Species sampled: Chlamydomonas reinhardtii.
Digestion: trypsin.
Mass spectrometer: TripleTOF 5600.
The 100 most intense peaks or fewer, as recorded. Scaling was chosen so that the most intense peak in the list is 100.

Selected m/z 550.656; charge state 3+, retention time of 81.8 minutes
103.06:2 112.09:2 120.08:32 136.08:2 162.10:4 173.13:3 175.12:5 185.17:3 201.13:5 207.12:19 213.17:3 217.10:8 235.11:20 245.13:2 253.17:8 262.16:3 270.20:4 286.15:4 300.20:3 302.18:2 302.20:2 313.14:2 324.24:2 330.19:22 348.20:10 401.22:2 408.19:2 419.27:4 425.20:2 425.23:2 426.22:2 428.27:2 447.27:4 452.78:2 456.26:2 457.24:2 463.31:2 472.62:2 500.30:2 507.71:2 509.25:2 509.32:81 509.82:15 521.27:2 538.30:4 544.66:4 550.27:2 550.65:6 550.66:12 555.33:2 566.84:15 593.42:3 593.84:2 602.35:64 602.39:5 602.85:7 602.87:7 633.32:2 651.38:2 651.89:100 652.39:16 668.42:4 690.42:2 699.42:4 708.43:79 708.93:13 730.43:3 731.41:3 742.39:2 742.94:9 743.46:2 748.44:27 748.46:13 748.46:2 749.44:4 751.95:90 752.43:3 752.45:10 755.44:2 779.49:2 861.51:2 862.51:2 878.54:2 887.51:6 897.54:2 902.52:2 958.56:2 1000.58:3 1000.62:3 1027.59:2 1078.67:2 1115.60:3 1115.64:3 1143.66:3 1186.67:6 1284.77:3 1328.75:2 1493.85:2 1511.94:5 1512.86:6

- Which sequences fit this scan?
  FSLVADLRPLLYSR
Match confidence: very strong, 99%

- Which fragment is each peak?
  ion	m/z
imm. F	120.08
imm. Y	136.08
int(SL)	201.13
a2	207.12
b2-H2O	217.10
b2	235.11
y2-NH3	245.13
b3-H2O	330.19
b3	348.20
y3-NH3	408.19
y3	425.23
b4	447.27
y7 2+	452.78
int(ADLR)	456.26
y12 3+	472.62
y8-H2O 2+	500.30
y8 2+	509.32
y8 2+ M+1	509.82
y4-NH3	521.27
y4	538.30
precursor-H2O 3+	544.66
y9 2+	566.84
y10-NH3 2+	593.84
y10 2+	602.35
b6	633.32
y5	651.38
y11 2+	651.89
y11 2+ M+1	652.39
y12-H2O 2+	699.42
y12 2+	708.43
y12 2+ M+1	708.93
y6-H2O	730.43
y6-NH3	731.41
y13-H2O 2+	742.94
y6	748.44
y6 M+1	749.44
y13 2+	751.95
y13 2+ M+1	752.45
y7-NH3	887.51
b8	902.52
y8-NH3	1000.58
y9-NH3	1115.60
y10-NH3	1186.67
y11-H2O	1284.77